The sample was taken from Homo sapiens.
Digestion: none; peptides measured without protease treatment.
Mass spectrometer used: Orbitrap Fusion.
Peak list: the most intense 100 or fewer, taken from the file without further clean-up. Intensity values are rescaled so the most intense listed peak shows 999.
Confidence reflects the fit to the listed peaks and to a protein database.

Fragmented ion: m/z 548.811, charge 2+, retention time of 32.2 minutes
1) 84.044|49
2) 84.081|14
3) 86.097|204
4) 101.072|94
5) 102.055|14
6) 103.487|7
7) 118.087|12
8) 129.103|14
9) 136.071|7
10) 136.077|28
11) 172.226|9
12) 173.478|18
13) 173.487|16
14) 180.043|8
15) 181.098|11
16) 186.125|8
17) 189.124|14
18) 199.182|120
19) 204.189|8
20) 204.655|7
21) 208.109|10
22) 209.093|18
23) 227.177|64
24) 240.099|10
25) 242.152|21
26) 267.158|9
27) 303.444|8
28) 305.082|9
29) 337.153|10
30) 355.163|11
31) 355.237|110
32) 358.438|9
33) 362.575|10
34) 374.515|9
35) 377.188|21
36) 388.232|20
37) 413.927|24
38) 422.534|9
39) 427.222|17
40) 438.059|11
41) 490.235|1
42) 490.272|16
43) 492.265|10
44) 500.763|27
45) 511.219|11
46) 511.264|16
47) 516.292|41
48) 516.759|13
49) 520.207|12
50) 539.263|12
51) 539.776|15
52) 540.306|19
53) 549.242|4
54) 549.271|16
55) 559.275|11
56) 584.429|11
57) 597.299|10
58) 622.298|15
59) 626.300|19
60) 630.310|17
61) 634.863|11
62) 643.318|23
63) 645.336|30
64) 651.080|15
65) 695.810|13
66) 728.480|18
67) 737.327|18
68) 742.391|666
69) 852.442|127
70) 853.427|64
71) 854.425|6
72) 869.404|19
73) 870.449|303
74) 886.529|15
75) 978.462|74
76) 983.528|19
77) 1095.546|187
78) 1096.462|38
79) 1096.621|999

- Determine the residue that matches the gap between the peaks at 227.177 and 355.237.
  The peaks are 128.060 apart, matching glutamine (Q) with residue mass 128.059.

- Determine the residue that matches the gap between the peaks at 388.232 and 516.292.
  The peaks are 128.060 apart, matching glutamine (Q) with residue mass 128.059.

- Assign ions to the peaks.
  84.044 imm(E-18)
86.097 imm(L/I)
101.072 imm(Q)
102.055 imm(E)
118.087 y1
199.182 a2
227.177 b2
242.152 internal-IQ
337.153 internal-QPE-18
355.163 internal-QPE
355.237 b3
388.232 y3
490.272 b8(2+)
492.265 y8(2+)
511.264 internal-PEQR
516.292 y4
540.306 p-17(2+)
645.336 y5
742.391 y6
852.442 y7-18
853.427 y7-17
854.425 y7-17 iso1
870.449 y7
983.528 y8
1096.621 p

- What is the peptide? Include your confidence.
  IIQPEQRNV, probability 99%